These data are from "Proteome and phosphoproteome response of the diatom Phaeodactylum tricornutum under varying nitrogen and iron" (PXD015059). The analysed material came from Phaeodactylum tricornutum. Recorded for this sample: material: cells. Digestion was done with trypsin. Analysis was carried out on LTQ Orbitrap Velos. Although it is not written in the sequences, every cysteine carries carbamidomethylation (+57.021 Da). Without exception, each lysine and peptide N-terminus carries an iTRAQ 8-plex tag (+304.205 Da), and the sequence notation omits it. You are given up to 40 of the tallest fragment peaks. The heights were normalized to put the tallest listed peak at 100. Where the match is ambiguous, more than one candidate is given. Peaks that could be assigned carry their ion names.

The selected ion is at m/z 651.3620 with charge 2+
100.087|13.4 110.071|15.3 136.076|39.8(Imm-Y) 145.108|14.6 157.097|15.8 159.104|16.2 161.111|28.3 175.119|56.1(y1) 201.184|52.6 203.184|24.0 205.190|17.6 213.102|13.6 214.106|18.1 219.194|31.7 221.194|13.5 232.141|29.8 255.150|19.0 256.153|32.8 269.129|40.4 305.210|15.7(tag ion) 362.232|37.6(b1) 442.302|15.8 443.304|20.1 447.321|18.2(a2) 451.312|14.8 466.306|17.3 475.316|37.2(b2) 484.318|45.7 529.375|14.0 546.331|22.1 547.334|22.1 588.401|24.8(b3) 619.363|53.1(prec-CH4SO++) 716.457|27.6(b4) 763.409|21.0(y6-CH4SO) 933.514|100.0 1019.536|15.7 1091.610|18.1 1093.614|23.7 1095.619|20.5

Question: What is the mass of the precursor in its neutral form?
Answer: A neutral mass of 1300.709 Da follows from (m/z − 1.00728) × 2.

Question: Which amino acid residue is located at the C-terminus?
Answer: Arginine, written R.

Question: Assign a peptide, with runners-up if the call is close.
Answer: GLLQYTM[Oxidation]R - confident

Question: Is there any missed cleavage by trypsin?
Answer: None present.